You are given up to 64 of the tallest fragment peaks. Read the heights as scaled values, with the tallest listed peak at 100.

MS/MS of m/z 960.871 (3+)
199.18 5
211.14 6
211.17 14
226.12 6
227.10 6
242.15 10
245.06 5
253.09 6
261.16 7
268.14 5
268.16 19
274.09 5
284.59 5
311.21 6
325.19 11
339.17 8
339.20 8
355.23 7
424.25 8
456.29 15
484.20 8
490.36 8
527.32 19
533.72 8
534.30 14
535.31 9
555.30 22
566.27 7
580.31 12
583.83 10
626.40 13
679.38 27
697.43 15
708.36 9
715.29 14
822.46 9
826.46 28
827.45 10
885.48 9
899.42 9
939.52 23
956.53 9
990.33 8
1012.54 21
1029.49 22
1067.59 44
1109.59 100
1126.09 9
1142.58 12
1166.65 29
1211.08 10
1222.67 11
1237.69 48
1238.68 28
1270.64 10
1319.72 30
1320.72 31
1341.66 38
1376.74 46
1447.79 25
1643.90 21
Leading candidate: LTLDHVFLQVAPVAGPLPGEEAVAAPLR
Confidence in the match: almost certain
Formula: C133H214N34O37 | Monoisotopic mass: 2879.5909 Da | Bonds covered: 17 of 27 | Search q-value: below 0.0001 | Protein match: Vacuolar protein sorting 13 homolog B (VPS13B, A0A8C0SL38) | Protein's organism: Canis lupus | Residues the ladder does not order: L1-H5, P12-V13, G19-E21, A25-R28
Fragment assignments:
211.14 int PL
226.12 int AGP
242.15 int LQ
253.09 int DH
268.16 int VAP
325.19 int PVAG
339.20 int APVA
456.29 y4
484.20 int PGEEA
527.32 y5
534.30 b9^2+
555.30 y11^2+
580.31 b5
583.83 b10^2+
626.40 y6
679.38 b6
697.43 y7
822.46 y17^2+
826.46 b7
939.52 b8
1012.54 y10
1067.59 b9
1109.59 y11
1166.65 b10
1222.67 y12
1237.69 b11
1319.72 y13
1320.72 y13 13C
1376.74 y14
1447.79 y15
1643.90 y17

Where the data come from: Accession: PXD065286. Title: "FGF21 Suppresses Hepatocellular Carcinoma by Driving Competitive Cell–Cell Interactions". Source species: Canis lupus familiaris. The sample: strain: MDCK; material: cells; genotype: FLAG-tagged ASK1 stable expression with tetracycline-inducible Scrib shRNA; extract: biotin switch, anti-FLAG immunoprecipitation of ASK1, trypsin digest. Enzyme: trypsin. The peptides were measured on Q Exactive.